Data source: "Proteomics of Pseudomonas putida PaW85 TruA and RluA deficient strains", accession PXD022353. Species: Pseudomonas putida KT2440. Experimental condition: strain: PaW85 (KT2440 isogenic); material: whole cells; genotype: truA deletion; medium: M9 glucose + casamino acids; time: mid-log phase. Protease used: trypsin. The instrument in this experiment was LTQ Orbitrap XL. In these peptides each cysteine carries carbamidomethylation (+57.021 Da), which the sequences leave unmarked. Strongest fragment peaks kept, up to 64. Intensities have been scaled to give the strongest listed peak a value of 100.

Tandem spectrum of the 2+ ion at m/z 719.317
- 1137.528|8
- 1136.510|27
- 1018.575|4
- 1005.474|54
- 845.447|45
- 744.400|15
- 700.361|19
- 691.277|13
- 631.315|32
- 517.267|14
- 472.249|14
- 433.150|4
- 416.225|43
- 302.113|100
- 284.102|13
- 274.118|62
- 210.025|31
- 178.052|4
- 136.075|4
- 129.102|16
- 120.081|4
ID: DWMCTLNTPGSR (0.99)
Share of listed intensity explained: 78%
Bonds covered: 7 of 11
Taxon: Pseudomonas putida
Neutral mass: 1436.619 Da
Peak assignments: 302.11: b2 | 274.12: a2 | 1005.47: y9 | 845.45: y8 | 416.23: y4 | 631.32: y6 | 1136.51: y10 | 744.40: y7 | 517.27: y5 | 284.10: b2-18 | 433.15: b3